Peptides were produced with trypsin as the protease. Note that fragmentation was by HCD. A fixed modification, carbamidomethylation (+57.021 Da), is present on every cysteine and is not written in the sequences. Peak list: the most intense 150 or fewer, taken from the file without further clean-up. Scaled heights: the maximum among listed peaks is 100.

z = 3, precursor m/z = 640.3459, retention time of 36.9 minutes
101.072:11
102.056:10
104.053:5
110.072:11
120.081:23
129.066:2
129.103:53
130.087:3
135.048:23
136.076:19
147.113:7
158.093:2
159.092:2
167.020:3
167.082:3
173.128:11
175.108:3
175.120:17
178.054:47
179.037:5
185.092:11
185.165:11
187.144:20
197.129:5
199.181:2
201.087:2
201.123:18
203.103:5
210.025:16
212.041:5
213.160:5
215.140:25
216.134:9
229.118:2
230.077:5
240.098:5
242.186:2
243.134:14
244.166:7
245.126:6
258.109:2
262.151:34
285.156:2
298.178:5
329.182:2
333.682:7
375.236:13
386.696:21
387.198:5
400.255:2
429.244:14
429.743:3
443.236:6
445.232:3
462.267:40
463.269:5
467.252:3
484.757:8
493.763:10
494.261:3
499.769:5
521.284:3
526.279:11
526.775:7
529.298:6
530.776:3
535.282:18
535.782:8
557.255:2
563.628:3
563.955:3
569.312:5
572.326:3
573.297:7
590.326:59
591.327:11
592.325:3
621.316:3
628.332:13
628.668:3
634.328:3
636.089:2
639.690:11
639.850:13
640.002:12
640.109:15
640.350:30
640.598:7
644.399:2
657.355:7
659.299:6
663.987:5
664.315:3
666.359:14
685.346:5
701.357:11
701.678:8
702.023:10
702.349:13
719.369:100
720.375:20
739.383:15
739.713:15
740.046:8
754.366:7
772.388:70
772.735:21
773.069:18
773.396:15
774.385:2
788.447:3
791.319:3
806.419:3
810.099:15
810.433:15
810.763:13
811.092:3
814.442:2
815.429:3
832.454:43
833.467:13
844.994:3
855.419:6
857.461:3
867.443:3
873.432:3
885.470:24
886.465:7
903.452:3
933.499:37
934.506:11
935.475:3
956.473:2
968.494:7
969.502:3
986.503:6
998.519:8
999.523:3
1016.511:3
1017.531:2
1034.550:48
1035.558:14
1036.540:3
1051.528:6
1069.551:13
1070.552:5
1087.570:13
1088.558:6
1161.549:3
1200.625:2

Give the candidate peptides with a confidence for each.
LSKAEQDITTLEQSISR - almost certain

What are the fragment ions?
101.072 (imm. Q); 102.056 (imm. E); 158.093 (y1-NH3); 173.128 (a2); 175.108 (int(TT-CO)); 175.120 (y1); 185.092 (int(TT-H2O)); 187.144 (int(IT-CO)); 197.129 (int(IT-H2O)); 201.087 (int(AE)); 201.123 (b2); 203.103 (int(TT)); 215.140 (int(IT)); 216.134 (int(SK)); 229.118 (int(DI)); 240.098 (int(EQ-H2O)); 243.134 (int(LE)); 245.126 (y2-NH3); 258.109 (int(EQ)); 262.151 (y2); 329.182 (b6 2+); 375.236 (y3); 386.696 (b7 2+); 387.198 (b7 2+ iso1); 400.255 (b4); 443.236 (b8 2+); 445.232 (int(TTLE)); 462.267 (y4); 463.269 (y4 iso1); 467.252 (y8 2+); 484.757 (b9-H2O 2+); 493.763 (b9 2+); 494.261 (b9 2+ iso1); 529.298 (b5); 535.282 (b10-H2O 2+); 535.782 (b10-H2O 2+ iso1); 573.297 (y5-NH3); 590.326 (y5); 591.327 (y5 iso1); 634.328 (parent-H2O 3+); 657.355 (b6); 701.357 (y6-H2O); 719.369 (y6); 720.375 (y6 iso1); 754.366 (b7-H2O); 772.388 (b7); 773.396 (b7 iso1); 814.442 (y7-H2O); 815.429 (y7-NH3); 832.454 (y7); 885.470 (b8); 933.499 (y8); 934.506 (y8 iso1); 968.494 (b9-H2O); 969.502 (b9-H2O iso1); 986.503 (b9); 1017.531 (y9-NH3); 1034.550 (y9); 1035.558 (y9 iso1); 1069.551 (b10-H2O); 1070.552 (b10-H2O iso1); 1087.570 (b10)

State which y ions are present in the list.
y1, y2, y3, y4, y5, y6, y7, y8 and y9.